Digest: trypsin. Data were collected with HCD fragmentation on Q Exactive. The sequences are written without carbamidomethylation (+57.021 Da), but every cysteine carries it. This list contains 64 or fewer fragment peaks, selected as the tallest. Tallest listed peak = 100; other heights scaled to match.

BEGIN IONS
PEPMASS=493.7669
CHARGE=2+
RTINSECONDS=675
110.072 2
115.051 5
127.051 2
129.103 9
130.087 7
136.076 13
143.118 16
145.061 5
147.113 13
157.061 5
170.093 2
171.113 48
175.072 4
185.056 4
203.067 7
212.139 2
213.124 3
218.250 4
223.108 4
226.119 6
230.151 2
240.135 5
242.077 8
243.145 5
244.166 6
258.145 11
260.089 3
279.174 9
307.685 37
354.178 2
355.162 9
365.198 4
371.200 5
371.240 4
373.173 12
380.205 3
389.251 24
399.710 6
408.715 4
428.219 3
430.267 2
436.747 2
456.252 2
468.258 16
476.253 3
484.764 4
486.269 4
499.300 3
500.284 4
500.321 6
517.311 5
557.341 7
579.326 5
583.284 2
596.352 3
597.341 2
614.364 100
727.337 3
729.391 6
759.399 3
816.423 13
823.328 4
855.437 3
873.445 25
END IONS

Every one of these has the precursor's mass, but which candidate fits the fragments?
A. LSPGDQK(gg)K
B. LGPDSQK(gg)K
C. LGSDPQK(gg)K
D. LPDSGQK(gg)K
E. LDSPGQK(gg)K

C: LGSDPQK(gg)K.

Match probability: 0.99
Fragment ions:
- 127.051: int. GS-H2O
- 129.103: y1-H2O
- 130.087: y1-NH3
- 143.118: a2
- 145.061: int. GS
- 147.113: y1
- 171.113: b2
- 175.072: int. SD-CO
- 185.056: int. SD-H2O
- 203.067: int. SD
- 226.119: int. PQ
- 230.151: a3
- 240.135: b3-H2O
- 242.077: int. GSD-H2O
- 258.145: b3
- 260.089: int. GSD
- 307.685: y4 2+
- 355.162: b4-H2O
- 365.198: y5 2+
- 371.240: y2-H2O
- 373.173: b4
- 389.251: y2
- 399.710: y6-H2O 2+
- 408.715: y6 2+
- 428.219: y7-H2O 2+
- 468.258: int. PQK(gg)
- 484.764: p-H2O 2+
- 499.300: y3-H2O
- 500.284: y3-NH3
- 517.311: y3
- 583.284: int. DPQK(gg)
- 596.352: y4-H2O
- 597.341: y4-NH3
- 614.364: y4
- 729.391: y5
- 816.423: y6
- 855.437: y7-H2O
- 873.445: y7